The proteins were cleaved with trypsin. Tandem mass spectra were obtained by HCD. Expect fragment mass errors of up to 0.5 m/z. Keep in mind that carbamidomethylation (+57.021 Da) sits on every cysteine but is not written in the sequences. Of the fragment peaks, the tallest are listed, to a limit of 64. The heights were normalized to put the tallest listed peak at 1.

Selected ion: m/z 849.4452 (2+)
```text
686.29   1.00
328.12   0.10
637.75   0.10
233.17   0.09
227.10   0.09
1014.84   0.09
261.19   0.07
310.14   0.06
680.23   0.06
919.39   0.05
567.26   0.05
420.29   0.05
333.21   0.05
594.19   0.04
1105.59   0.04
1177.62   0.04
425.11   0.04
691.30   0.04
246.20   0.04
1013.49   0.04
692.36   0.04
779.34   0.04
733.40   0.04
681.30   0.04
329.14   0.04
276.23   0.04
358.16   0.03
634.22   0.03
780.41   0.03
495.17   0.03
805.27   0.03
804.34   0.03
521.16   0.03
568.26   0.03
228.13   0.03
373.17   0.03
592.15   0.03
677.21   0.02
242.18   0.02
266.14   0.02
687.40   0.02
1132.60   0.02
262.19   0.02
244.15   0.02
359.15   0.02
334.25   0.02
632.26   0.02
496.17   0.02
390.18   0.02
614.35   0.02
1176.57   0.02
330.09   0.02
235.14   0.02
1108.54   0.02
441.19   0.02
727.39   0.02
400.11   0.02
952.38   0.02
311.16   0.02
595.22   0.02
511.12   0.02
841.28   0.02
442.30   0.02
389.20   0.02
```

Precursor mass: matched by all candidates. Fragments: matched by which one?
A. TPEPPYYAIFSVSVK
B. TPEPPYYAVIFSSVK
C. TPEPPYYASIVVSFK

Pick B, TPEPPYYAVIFSSVK. Matches among the b and y ions: 11 for A, 14 for B and 10 for C.

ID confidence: 99%
Ions assigned:
686.29,y12++
328.12,b3
637.75,y11++
310.14,b3-H2O
680.23,y6
919.39,b8
567.26,y5
420.29,y4
333.21,y3
425.11,b4
246.20,y2
1013.49,y9
779.34,y7
390.18,y7++